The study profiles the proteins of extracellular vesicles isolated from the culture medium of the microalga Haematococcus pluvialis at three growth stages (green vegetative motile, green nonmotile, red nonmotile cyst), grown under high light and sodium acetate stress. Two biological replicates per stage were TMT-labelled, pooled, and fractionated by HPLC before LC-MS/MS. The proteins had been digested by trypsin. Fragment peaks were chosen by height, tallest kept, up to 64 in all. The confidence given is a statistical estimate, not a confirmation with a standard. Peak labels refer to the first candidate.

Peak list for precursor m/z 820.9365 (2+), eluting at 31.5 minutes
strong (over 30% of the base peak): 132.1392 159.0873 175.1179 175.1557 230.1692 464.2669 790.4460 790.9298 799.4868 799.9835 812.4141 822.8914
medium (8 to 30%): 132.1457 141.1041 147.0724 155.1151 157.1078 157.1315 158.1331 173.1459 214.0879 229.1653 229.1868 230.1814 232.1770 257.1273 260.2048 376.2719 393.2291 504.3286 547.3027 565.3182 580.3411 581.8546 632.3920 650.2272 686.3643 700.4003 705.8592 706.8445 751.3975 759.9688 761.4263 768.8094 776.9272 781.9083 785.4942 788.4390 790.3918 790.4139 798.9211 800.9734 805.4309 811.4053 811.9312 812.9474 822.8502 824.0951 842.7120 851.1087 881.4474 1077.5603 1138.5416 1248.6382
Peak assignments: intact tag at 230.1692, parent-NH3++ at 812.4141, b2 at 464.2669, y8 at 1248.6382, y4 at 761.4263, y2 at 504.3286, y3 at 632.3920, y1 at 376.2719, b1 at 393.2291, b4 at 751.3975, parent-H2O++ at 811.9312, b3-H2O at 547.3027, b3 at 565.3182
Top hit: (tmt)-YATWEEQQK(tmt)
Match probability: 99%
Calculated monoisotopic mass: 1639.8612 Da
Precursor error: -1.7 ppm
Explained intensity: 27%
Cleavages seen: 8 of 8
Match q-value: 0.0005
Protein match: Pre-mRNA-splicing factor Syf1/CRNKL1-like C-terminal HAT-repeats domain-containing protein (HaLaN_31131, A0A6A0AGB8)
Measured neutral mass: 1639.858 Da
Stretches of unproven order: none